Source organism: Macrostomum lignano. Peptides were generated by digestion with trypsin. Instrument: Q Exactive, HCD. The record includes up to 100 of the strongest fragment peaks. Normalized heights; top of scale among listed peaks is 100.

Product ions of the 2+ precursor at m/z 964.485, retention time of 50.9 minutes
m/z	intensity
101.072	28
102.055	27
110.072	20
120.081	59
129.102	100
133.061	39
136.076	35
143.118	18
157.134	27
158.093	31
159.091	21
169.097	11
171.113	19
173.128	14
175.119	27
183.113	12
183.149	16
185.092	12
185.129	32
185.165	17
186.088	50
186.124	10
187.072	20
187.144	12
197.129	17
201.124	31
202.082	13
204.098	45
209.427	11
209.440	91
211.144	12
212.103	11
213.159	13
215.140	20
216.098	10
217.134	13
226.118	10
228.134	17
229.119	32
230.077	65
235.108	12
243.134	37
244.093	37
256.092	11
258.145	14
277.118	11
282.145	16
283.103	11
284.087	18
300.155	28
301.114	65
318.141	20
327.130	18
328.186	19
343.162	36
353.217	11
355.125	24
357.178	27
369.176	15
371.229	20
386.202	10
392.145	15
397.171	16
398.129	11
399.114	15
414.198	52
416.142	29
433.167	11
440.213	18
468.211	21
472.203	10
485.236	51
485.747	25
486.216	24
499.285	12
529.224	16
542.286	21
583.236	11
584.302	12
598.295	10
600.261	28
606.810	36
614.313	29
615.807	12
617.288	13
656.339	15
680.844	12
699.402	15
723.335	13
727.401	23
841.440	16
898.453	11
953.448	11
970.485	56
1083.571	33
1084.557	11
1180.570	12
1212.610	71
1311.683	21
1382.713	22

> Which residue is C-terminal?
Residue: asparagine (N).

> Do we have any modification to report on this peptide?
The answer is no.

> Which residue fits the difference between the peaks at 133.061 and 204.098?
They sit 71.037 apart, and that matches alanine (A) (residue mass 71.037).

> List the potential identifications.
KLEQDINELEVALDNAN (very strong, 99%)

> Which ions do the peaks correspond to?
101.072: Imm-Q, 102.055: Imm-E, 133.061: y1, 186.088: y2-H2O, 187.072: y2-NH3, 204.098: y2, 282.145: int EVA-H2O, 300.155: int EVA, 301.114: y3-NH3, 318.141: y3, 343.162: int DIN, 353.217: b3-H2O, 357.178: int QDI, 371.229: b3, 414.198: int ALDN, 416.142: y4-NH3, 433.167: y4, 472.203: int DINE, 485.747: b8^2, 486.216: int LEQD, 499.285: b4, 529.224: y5-NH3, 542.286: b9^2, 598.295: b10-NH3^2, 600.261: y6-NH3, 606.810: b10^2, 614.313: b5, 617.288: y6, 656.339: b11^2, 699.402: a6, 727.401: b6, 841.440: b7, 898.453: b16^2, 953.448: b8-NH3, 970.485: b8, 1083.571: b9, 1212.610: b10, 1311.683: b11, 1382.713: b12

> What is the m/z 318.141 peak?
m/z 318.141 corresponds to y3, i.e. the last 3 residues (NAN), charge 1+.

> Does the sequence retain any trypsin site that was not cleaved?
Yes, 1; the enzyme did not cut after K1.